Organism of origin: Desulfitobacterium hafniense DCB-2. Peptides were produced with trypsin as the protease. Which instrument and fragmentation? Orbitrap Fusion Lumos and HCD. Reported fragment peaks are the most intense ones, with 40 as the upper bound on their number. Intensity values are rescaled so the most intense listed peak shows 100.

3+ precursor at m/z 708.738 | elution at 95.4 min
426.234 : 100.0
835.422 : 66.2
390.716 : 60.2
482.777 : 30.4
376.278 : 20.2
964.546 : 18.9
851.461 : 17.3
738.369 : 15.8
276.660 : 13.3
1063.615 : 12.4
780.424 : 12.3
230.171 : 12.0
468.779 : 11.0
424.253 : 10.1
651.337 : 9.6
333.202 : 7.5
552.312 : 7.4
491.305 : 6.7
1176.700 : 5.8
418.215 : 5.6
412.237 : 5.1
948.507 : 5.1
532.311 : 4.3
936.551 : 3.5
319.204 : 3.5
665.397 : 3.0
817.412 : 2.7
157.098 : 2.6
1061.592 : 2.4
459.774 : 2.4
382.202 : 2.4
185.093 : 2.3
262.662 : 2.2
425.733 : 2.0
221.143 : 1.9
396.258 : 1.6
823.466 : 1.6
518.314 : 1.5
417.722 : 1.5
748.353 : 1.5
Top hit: (+229.16)-GHQLDALVLIPSC(+57.02)DK(+229.16)
Posterior probability: 99%
Next best: none
Mods: a TMT 6/10/11-plex tag on the N-terminus, carbamidomethylation on C13 and a TMT 6/10/11-plex tag on K15; Molecular formula: C88[13C]8H160N22[15N]2O27S; Share of listed intensity explained: 94%; Backbone bonds with an ion: 13 of 14; Protein: Dihydroxy-acid dehydratase (ilvD, B8FU95); Residues: 107-121; Taxon: Desulfitobacterium hafniense; Order taken from the database: G1-H2
Peak identities: internal-PS-28 = 157.098 | internal-PS = 185.093 | cleaved tag = 230.171 | b3^2 = 276.660 | b4^2 = 333.202 | y1 = 376.278 | b5-17^2 = 382.202 | b5^2 = 390.716 | a2 = 396.258 | b6-17^2 = 417.722 | y5^2 = 418.215 | b2 = 424.253 | b6^2 = 426.234 | b7^2 = 482.777 | y2 = 491.305 | b8^2 = 532.311 | b3 = 552.312 | y3 = 651.337 | b4 = 665.397 | y4 = 738.369 | b5 = 780.424 | y5-18 = 817.412 | a6 = 823.466 | y5 = 835.422 | b6 = 851.461 | a7 = 936.551 | y6 = 948.507 | b7 = 964.546 | y7 = 1061.592 | b8 = 1063.615 | b9 = 1176.700